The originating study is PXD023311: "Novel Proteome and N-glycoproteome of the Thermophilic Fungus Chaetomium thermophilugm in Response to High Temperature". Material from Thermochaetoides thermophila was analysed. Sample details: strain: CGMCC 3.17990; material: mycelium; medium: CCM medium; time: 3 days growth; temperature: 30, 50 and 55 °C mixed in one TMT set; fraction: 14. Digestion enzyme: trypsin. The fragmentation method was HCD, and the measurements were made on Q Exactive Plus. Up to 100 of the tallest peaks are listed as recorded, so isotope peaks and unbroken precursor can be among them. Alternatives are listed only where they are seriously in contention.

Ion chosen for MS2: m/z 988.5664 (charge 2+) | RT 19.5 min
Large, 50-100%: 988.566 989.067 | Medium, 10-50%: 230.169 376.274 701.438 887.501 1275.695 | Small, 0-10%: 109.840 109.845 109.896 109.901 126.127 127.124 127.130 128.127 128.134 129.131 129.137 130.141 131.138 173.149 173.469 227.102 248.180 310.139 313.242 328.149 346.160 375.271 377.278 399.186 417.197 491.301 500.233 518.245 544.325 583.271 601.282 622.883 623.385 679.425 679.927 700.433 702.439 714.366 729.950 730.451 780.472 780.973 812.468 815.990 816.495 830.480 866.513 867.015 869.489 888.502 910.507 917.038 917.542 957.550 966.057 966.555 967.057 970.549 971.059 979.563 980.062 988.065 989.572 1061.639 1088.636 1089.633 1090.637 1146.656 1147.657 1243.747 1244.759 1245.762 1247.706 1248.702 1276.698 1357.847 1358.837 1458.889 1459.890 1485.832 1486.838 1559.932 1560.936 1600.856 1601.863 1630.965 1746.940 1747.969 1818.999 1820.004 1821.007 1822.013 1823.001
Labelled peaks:
- y1 +K[+229.1629], 376.274
- y2 +D, 491.301
- y4 +PL, 701.438
- y5 +E, 830.480
- y6 +G, 887.501
- y7 +K[+229.1629], 1244.759
- y7²⁺, 622.883
- y8 +L, 1357.847
- y8²⁺, 679.425
- y9 +T, 1458.889
- y9²⁺, 729.950
- y10 +T, 1559.932
- y10²⁺, 780.472
- y11 +A, 1630.965
- y11²⁺, 815.990
- y12²⁺ +T, 866.513
- y13²⁺ +T, 917.038
- b3 +[+42.0106]-TTT, 346.160
- b4 +A, 417.197
- b5 +T, 518.245
- b8 +TLK[+229.1629], 1089.633
- b9 +G, 1146.656
- b10 +E, 1275.695
- b12 +PL, 1485.832
- b13 +D, 1600.856
- y5-H2O, 812.468
- y6-H2O, 869.489
- b2-H2O, 227.102
- b3-H2O, 328.149
- b4-H2O, 399.186
- b5-H2O, 500.233
- b6-H2O, 601.282
- b7-H2O, 714.366
- a8, 1061.639
- a10, 1247.706
- precursor-H2O²⁺, 979.563
- precursor²⁺, 988.566
- int(K[+229.1629]GE), 544.325
- cleaved tag, 230.169
- reporter, 126.127
- reporter, 127.124
- reporter, 127.130
- reporter, 128.127
- reporter, 128.134
- reporter, 129.131
- reporter, 129.137
- reporter, 130.141
- reporter, 131.138
- y1 iso1, 377.278
- y7²⁺ iso1, 623.385
- y8²⁺ iso1, 679.927
- y4 iso1, 702.439
- y9²⁺ iso1, 730.451
- y10²⁺ iso1, 780.973
- y11²⁺ iso1, 816.495
- y12²⁺ iso1, 867.015
- y6 iso1, 888.502
- y13²⁺ iso1, 917.542
- precursor-H2O²⁺ iso1, 980.062
- precursor²⁺ iso1, 989.067
- precursor²⁺ iso2, 989.572
- b8 iso1, 1090.637
- b9 iso1, 1147.657
- y7 iso1, 1245.762
- a10 iso1, 1248.702
- b10 iso1, 1276.698
- y9 iso1, 1459.890
- b12 iso1, 1486.838
- y10 iso1, 1560.936
- b13 iso1, 1601.863
Call: [+42.0106]-TTTATTLK[+229.1629]GEPLDK[+229.1629]
Posterior probability: 99%
Formula: C81[13C]8H152N18[15N]2O29; Bond coverage: 12 of 13